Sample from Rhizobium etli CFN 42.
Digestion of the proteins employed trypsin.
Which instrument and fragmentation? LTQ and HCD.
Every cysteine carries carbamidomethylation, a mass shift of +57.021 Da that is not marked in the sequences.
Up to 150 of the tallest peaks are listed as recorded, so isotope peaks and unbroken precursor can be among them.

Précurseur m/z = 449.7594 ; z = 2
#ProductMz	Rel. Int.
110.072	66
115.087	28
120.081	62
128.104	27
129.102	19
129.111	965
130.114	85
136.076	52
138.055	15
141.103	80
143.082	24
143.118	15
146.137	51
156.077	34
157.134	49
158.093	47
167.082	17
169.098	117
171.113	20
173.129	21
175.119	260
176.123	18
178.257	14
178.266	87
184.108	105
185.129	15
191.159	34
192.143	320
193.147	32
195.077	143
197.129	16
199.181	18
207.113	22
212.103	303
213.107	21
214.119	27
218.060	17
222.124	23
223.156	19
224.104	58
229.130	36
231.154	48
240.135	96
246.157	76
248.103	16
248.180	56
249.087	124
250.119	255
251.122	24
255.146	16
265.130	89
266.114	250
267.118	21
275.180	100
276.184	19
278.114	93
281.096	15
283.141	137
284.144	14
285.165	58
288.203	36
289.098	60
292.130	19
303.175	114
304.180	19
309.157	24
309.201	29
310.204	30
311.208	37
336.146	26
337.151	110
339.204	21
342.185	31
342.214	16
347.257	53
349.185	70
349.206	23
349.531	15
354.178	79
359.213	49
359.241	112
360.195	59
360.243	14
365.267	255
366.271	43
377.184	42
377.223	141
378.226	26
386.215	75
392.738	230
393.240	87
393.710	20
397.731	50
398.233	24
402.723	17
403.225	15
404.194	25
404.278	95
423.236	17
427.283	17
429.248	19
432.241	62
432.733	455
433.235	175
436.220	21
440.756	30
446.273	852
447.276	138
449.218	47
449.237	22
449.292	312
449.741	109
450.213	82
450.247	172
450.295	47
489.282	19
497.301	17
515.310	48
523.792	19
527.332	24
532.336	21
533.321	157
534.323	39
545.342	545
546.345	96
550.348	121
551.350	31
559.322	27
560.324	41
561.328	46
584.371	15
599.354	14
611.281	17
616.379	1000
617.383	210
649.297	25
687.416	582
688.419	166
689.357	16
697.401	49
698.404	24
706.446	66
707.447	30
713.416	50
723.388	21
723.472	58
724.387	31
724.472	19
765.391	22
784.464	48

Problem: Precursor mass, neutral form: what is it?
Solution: Applying (m/z − 1.00728) × 2 yields 897.504 Da.

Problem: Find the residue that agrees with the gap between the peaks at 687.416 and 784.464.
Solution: The observed gap, 97.048, agrees with the residue mass of proline (P), 97.053.

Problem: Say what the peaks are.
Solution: y1 +R (175.119), y2 +A (246.157), y3 +L (359.241), y4 +S (446.273), y5 +V (545.342), y6 +A (616.379), y7 +A (687.416), y8 +P (784.464), y8 2+ (392.738), b2 +NP (212.103), b3 +A (283.141), b4 +A (354.178), y1-NH3 (158.093), y2-NH3 (229.130), y3-NH3 (342.214), y4-NH3 (429.248), y5-H2O (527.332), y6-NH3 (599.354), b2-NH3 (195.077), b3-H2O (265.130), b3-NH3 (266.114), b4-NH3 (337.151), b5-NH3 (436.220), a2 (184.108), a3 (255.146), prec-H2O 2+ (440.756), int AA-CO (115.087), int PA-CO (141.103), int AA (143.082), int AV-CO (143.118), int LA-CO (157.134), int PA (169.098), int AV (171.113), int LA (185.129), int PAA (240.135), int PAAV (339.204), y1 isotope (176.123), b2 isotope (213.107), b3-NH3 isotope (267.118), b3 isotope (284.144), y3 isotope (360.243), y8 2+ isotope (393.240), y4 isotope (447.276), y5 isotope (546.345), y6 isotope (617.383), y7 isotope (688.419)

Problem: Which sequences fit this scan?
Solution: NPAAVSLAR, very high